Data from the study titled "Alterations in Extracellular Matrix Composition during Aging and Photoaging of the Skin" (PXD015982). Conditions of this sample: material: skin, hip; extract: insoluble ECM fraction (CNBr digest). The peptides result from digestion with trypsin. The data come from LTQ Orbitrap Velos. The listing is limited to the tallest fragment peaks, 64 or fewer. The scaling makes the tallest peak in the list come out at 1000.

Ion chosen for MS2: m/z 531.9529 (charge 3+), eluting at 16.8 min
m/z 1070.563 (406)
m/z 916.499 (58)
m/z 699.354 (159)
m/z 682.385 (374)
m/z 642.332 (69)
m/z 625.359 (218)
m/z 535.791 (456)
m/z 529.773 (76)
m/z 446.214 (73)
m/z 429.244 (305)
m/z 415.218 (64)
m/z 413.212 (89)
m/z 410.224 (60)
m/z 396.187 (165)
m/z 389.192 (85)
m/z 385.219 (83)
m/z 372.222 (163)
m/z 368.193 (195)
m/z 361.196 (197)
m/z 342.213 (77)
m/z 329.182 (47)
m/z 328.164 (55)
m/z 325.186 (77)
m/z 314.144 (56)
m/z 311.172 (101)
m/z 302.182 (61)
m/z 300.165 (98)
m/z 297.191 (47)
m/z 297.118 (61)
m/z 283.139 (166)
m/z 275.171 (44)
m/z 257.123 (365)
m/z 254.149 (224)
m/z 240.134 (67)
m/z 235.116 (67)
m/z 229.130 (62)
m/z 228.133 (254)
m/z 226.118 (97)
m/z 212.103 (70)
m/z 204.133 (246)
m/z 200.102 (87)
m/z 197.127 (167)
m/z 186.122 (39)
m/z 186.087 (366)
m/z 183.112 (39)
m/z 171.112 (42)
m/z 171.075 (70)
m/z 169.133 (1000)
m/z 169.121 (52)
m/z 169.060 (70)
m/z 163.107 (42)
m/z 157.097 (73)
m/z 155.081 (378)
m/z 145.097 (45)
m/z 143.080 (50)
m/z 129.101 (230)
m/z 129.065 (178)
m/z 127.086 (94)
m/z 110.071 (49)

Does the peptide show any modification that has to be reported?
Modifications to report: none.

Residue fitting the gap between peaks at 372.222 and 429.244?
They sit 57.022 apart, and that matches glycine (G) (residue mass 57.021).

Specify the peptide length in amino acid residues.
Residue count: 19.

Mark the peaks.
110.071 -> H immonium, 127.086 -> int PG-CO, 129.065 -> int GA, 129.101 -> y1-H2O, 143.080 -> int AA, 155.081 -> int PG, 157.097 -> int VG, 169.133 -> a2, 186.122 -> y2-H2O, 197.127 -> b2, 200.102 -> int GAA, 204.133 -> y2, 226.118 -> int GAP, 228.133 -> int VGA, 235.116 -> int PH, 254.149 -> b3, 257.123 -> int GAAG, 275.171 -> y3, 283.139 -> int GAPG, 297.191 -> a4, 311.172 -> int GPVG, 325.186 -> b4, 372.222 -> y4, 389.192 -> int PGPH, 410.224 -> y9^2, 429.244 -> y5, 446.214 -> int PGPHG, 535.791 -> y12^2, 625.359 -> y7, 682.385 -> y8, 916.499 -> y10, 1070.563 -> y12

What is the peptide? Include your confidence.
1. PVGAAGAPGPHGPVGPAGK	very high, 99%

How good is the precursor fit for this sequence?
Since the calculated m/z is 531.9547, the error works out to -3.4 ppm.

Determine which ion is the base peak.
Peak m/z 169.133 -> a2: the first 2 residues (PV), charge 1+, minus CO.

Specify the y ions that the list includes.
y2, y3, y4, y5, y7, y8, y9, y10 and y12.